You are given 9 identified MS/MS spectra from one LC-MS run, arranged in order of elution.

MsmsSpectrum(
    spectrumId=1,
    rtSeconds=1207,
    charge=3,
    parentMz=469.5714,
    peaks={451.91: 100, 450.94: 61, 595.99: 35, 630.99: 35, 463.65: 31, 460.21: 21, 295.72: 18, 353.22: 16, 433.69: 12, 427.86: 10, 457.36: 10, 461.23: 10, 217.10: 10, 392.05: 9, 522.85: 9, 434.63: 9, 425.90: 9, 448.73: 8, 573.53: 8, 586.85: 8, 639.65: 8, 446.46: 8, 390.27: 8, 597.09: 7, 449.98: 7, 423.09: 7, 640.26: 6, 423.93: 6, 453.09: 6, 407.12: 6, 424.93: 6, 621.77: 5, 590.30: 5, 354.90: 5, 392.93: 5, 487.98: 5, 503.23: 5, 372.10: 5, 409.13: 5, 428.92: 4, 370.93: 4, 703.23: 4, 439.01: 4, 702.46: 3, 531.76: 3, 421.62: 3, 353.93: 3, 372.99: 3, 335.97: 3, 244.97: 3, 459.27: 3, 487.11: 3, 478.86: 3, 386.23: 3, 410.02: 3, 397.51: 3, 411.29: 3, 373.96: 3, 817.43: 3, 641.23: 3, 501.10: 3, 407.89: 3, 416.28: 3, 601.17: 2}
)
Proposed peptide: SEKEVEDSLKDK
P(correct): 0.99
Elemental formula: C58H99N15O25 | Precursor neutral mass: 1405.692 Da
Peaks accounted for:
  595.99 y10^2
  630.99 b11^2
  463.65 prec-H2O^3
  295.72 y5^2
  353.22 y6^2
  457.36 b4-NH3
  217.10 b2
  522.85 y9-H2O^2
  390.27 y3
  590.30 y5
  702.46 b6
  817.43 b7

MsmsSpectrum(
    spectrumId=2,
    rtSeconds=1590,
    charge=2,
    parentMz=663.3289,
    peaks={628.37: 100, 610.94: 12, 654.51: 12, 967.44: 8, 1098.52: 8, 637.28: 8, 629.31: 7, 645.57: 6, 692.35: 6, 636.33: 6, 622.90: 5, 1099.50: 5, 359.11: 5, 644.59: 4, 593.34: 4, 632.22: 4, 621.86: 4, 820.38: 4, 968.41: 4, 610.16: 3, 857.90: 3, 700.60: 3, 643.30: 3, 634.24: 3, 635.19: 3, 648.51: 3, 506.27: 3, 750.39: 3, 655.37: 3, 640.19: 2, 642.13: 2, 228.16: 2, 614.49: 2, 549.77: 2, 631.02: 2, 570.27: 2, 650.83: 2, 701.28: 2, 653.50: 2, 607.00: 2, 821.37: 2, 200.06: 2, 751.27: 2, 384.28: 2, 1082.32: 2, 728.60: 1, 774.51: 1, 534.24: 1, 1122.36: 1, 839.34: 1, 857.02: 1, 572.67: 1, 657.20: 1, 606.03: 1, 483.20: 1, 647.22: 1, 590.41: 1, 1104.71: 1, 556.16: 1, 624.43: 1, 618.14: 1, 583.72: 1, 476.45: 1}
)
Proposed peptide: NIMFQGTGSSVGK
P(correct): 0.99
Elemental formula: C56H92N16O19S | Precursor neutral mass: 1324.643 Da
Peaks accounted for:
  654.51 prec-H2O^2
  967.44 y10
  1098.52 y11
  692.35 y8
  1099.50 y11 isotope
  359.11 b3
  820.38 y9
  968.41 y10 isotope
  634.24 b5
  506.27 b4
  228.16 b2

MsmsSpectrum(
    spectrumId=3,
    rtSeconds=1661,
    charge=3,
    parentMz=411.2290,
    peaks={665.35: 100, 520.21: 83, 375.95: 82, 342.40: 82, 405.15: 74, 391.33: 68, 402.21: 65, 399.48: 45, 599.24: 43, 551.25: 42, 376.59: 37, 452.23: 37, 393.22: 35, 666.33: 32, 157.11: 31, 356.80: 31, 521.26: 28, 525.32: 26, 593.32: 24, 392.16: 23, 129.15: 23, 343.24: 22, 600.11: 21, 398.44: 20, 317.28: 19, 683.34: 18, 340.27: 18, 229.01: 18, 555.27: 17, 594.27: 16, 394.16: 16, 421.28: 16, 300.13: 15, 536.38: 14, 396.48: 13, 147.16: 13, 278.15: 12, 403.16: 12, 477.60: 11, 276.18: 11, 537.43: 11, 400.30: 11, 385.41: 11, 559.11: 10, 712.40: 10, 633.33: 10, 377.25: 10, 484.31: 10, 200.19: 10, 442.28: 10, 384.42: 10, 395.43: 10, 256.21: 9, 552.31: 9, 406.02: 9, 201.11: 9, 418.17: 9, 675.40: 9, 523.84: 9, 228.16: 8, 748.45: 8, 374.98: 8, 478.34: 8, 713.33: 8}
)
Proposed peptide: VRVEDIELMK
P(correct): 0.99
Elemental formula: C53H94N14O17S | Precursor neutral mass: 1230.665 Da
Peaks accounted for:
  520.21 y4
  405.15 prec-H2O^3
  391.33 y3
  599.24 b5
  356.80 b6^2
  521.26 y4 isotope
  392.16 y3 isotope
  600.11 b5 isotope
  317.28 y5^2
  421.28 b7^2
  300.13 b5^2
  147.16 y1
  278.15 y2
  712.40 b6
  633.33 y5
  484.31 b4
  256.21 b2
  228.16 a2
  748.45 y6
  374.98 y6^2

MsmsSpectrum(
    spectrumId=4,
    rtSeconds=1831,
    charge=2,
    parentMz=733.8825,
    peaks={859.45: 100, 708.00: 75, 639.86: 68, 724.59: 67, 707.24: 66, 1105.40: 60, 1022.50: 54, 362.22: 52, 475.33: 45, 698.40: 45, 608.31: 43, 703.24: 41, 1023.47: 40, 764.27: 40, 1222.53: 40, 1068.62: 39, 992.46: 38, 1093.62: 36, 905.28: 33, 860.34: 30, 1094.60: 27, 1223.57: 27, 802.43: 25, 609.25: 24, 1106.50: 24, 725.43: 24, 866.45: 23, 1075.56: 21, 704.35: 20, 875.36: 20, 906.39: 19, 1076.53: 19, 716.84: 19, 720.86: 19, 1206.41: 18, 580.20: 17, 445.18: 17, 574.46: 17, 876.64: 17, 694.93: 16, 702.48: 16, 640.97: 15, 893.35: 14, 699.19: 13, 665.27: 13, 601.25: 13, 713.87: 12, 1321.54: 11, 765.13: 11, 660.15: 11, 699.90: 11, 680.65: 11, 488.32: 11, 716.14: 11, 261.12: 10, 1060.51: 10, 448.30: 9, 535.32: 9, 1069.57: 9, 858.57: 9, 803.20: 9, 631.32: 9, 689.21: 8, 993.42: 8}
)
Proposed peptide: LMEAYGVEVITNK
P(correct): 0.99
Elemental formula: C65H107N15O21S | Precursor neutral mass: 1465.750 Da
Peaks accounted for:
  859.45 y8
  724.59 prec-H2O^2
  1105.40 b10
  1022.50 y9
  362.22 y3
  475.33 y4
  608.31 b5
  703.24 y6
  1023.47 y9 isotope
  764.27 b7
  1222.53 y11
  992.46 b9
  1093.62 y10
  860.34 y8 isotope
  1094.60 y10 isotope
  1223.57 y11 isotope
  802.43 y7
  1106.50 b10 isotope
  1075.56 y10-H2O
  704.35 y6 isotope
  875.36 b8-H2O
  1206.41 b11
  580.20 a5
  445.18 b4
  574.46 y5
  893.35 b8
  665.27 b6
  765.13 b7 isotope
  261.12 y2
  993.42 b9 isotope

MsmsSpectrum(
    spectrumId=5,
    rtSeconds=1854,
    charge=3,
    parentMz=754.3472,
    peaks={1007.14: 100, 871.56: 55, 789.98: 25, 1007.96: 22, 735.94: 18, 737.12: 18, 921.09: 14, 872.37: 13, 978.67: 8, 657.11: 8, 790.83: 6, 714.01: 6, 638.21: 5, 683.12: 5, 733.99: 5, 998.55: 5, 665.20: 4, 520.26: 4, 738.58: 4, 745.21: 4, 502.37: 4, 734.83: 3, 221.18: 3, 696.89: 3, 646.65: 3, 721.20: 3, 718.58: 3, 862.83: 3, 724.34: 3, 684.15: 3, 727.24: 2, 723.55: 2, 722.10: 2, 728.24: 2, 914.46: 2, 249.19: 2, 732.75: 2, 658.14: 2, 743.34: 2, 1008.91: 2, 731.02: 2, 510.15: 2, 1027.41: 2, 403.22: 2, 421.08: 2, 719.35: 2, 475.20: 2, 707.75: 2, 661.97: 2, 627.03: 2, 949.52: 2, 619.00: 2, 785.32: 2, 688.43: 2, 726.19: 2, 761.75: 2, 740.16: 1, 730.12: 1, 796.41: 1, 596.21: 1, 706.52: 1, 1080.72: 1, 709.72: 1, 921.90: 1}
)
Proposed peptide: TFGDVYGNDAGHLEFQYTAR
P(correct): 0.99
Elemental formula: C101H141N27O33 | Precursor neutral mass: 2260.020 Da
Peaks accounted for:
  1007.14 y18^2
  871.56 y15^2
  789.98 y14^2
  921.09 y16^2
  978.67 y17^2
  638.21 y5
  683.12 b6
  520.26 b5
  221.18 a2
  684.15 b6 isotope
  914.46 y7
  249.19 b2

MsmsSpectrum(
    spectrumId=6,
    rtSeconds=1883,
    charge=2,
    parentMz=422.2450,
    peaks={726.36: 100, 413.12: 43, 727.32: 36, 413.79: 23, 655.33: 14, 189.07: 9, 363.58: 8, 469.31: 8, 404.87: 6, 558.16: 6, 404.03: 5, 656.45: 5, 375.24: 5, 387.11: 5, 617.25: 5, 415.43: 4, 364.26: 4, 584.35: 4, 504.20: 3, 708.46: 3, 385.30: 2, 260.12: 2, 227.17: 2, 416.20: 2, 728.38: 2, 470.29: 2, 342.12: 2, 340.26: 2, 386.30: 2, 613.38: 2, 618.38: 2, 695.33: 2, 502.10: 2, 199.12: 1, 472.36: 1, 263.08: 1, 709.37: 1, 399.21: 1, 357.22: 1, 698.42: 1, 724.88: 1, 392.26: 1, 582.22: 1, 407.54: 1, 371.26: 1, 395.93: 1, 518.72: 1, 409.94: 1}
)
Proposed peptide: ILIEDAAV
P(correct): 0.99
Elemental formula: C38H66N8O13 | Precursor neutral mass: 842.475 Da
Peaks accounted for:
  726.36 b7
  413.12 prec-H2O^2
  727.32 b7 isotope
  655.33 b6
  189.07 y2
  469.31 b4
  656.45 b6 isotope
  375.24 y4
  617.25 y6
  584.35 b5
  504.20 y5
  708.46 b7-H2O
  260.12 y3
  227.17 b2
  470.29 b4 isotope
  618.38 y6 isotope
  709.37 b7-H2O isotope

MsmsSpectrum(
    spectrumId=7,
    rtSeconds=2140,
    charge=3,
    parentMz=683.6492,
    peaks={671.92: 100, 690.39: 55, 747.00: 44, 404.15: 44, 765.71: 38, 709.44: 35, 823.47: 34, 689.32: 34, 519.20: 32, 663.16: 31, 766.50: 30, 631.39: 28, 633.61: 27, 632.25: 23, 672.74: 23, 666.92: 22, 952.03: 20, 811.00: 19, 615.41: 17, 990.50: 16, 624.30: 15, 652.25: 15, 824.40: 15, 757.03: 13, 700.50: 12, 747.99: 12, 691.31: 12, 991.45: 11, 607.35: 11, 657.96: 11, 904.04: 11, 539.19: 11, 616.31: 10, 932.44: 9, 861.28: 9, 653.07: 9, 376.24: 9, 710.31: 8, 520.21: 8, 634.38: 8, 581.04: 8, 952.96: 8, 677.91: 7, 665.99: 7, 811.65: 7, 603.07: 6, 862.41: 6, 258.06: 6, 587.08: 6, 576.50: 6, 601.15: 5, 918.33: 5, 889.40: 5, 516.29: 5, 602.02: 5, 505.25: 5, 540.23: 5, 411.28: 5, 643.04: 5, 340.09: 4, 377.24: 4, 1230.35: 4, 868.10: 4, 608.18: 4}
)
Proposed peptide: YHELEDMIESIGIDPC(cam)K
P(correct): 0.99
Elemental formula: C88H137N21O31S2 | Precursor neutral mass: 2047.926 Da
Peaks accounted for:
  671.92 b11-H2O^2
  404.15 y3
  765.71 b13^2
  709.44 b12^2
  823.47 b14^2
  689.32 y6
  519.20 y4
  952.03 b16^2
  615.41 b10-H2O^2
  624.30 b10^2
  757.03 b13-H2O^2
  700.50 b12-H2O^2
  520.21 y4 isotope
  918.33 b7
  889.40 y8
  516.29 b8^2

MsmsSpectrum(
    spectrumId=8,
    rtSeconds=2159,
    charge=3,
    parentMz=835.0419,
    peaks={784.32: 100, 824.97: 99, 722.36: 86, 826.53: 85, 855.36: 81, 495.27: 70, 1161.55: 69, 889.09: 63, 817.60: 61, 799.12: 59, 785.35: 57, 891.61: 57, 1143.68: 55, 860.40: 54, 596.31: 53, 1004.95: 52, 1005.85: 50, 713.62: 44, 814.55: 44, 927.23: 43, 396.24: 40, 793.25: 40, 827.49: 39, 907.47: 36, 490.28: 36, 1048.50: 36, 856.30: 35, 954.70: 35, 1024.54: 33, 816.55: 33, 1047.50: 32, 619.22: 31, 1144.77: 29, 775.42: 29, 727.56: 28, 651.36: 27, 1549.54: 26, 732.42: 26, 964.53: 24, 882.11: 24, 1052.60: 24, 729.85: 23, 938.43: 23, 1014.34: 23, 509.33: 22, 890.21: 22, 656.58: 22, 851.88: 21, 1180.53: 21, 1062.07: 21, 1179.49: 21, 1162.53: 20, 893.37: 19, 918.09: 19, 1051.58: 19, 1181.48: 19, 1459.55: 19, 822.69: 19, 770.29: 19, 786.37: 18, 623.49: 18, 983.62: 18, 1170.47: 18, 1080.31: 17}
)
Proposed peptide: NFFELAGQGDPEDEVAGMTGGYAK
P(correct): 0.99
Elemental formula: C109H159N27O39S | Precursor neutral mass: 2502.104 Da
Peaks accounted for:
  784.32 y8
  824.97 b15^2
  722.36 b6
  855.36 y9
  495.27 y5
  889.09 b17^2
  799.12 y16^2
  785.35 y8 isotope
  891.61 y18^2
  1143.68 b22^2
  860.40 b16^2
  596.31 y6
  1004.95 b19^2
  927.23 y19^2
  907.47 b8
  856.30 y9 isotope
  954.70 b18^2
  1024.54 b20-H2O^2
  775.42 b14^2
  651.36 b5
  1549.54 b14
  964.53 b9
  1180.53 y12-H2O
  1062.07 b21^2
  1179.49 b23^2
  918.09 y19-H2O^2
  1181.48 y12-H2O isotope
  770.29 y15^2
  983.62 y20^2
  1170.47 b23-H2O^2 or b23-NH3^2

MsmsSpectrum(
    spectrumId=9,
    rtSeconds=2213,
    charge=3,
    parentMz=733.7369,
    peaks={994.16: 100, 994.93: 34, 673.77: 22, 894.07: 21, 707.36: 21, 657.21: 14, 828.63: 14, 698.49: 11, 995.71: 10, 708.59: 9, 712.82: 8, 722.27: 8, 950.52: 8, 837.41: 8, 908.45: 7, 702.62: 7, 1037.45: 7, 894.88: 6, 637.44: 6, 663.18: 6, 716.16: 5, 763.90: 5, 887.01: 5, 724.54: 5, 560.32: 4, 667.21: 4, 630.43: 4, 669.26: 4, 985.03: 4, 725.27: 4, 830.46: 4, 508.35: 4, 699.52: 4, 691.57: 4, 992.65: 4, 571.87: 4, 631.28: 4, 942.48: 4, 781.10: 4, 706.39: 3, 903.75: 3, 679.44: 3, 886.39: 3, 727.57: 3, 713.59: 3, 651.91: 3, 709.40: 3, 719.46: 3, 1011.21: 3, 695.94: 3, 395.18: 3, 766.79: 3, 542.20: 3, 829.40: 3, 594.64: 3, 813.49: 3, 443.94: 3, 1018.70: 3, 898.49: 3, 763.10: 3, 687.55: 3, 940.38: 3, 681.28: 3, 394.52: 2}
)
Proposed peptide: LVSLMEDVVADTQKAPELLK
P(correct): 0.90
Elemental formula: C97H167N23O32S | Precursor neutral mass: 2198.189 Da
Peaks accounted for:
  994.16 y18^2
  894.07 y16^2
  657.21 y12^2 or y18-H2O^3
  828.63 y15^2

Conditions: Source organism: Eubacterium limosum. Recorded for this sample: strain: ATCC 8486; genome: CP019962.1; material: cells; treatment: gamma-butyrobetaine as growth substrate; dose: 50 mM; medium: defined anaerobic low salt medium. Protease: trypsin. Instrument for these spectra: Orbitrap Fusion. Fragment tolerance: 0.5 m/z.